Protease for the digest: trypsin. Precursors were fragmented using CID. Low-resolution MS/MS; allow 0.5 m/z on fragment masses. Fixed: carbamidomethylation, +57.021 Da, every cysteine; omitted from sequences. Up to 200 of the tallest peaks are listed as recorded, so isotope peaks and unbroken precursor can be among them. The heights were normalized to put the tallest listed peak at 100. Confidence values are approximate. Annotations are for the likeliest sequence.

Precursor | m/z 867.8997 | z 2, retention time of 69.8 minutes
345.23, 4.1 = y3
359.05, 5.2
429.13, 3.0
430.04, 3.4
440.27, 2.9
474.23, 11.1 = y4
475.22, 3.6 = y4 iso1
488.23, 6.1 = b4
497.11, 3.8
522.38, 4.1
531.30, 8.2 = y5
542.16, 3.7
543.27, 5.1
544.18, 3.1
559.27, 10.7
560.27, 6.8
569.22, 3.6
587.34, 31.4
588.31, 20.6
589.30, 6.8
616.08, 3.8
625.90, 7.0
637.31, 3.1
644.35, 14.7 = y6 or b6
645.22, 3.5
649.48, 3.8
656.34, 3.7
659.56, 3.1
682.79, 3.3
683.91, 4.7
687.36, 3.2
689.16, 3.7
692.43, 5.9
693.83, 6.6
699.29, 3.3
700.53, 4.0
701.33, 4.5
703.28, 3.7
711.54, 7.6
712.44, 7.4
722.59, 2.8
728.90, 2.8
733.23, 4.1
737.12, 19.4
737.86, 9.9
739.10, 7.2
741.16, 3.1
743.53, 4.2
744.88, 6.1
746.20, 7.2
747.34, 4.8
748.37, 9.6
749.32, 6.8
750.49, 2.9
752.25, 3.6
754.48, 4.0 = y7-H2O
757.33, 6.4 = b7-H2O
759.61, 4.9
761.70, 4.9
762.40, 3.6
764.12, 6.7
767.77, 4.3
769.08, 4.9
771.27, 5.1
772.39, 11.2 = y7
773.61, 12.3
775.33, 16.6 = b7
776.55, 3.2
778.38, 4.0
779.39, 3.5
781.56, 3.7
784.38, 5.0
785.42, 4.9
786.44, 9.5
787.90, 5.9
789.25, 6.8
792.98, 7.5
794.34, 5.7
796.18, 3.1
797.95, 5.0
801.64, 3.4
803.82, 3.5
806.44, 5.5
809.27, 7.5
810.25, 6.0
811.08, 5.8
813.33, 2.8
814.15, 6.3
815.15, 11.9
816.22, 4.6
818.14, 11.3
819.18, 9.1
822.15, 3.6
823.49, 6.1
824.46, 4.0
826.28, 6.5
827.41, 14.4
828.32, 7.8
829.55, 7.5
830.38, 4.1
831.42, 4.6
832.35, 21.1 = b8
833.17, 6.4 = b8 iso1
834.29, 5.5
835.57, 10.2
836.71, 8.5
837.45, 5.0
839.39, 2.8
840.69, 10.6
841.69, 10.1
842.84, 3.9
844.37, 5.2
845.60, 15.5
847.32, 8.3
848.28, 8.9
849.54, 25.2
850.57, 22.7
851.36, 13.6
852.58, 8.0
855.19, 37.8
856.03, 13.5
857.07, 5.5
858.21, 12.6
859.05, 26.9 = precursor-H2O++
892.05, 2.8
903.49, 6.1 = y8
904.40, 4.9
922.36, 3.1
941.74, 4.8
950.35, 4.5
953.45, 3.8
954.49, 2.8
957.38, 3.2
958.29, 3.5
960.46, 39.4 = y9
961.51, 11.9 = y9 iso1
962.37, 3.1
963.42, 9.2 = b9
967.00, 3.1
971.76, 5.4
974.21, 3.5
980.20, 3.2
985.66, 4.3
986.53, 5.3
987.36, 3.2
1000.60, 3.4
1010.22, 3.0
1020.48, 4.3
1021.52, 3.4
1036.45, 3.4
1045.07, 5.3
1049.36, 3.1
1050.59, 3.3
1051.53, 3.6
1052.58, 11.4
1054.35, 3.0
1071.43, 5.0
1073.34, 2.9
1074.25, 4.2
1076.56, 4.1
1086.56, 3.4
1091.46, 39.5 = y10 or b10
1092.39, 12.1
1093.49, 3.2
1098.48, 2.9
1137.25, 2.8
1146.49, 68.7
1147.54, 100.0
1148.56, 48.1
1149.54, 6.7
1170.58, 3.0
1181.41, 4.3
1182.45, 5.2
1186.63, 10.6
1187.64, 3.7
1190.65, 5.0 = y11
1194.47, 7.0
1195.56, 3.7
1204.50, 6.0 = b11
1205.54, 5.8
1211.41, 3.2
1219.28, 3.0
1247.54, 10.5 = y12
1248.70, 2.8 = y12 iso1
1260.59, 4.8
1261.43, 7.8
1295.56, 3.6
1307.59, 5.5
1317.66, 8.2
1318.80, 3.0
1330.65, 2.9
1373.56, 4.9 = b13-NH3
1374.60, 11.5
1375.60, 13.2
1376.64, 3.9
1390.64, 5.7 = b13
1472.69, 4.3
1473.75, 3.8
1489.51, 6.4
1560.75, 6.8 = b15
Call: GWDEGVMGMQLGEVAR
Confidence: 98%
Calculated mass: 1733.7865 Da; Cleavages seen: 9 of 15; Measured neutral mass: 1733.785 Da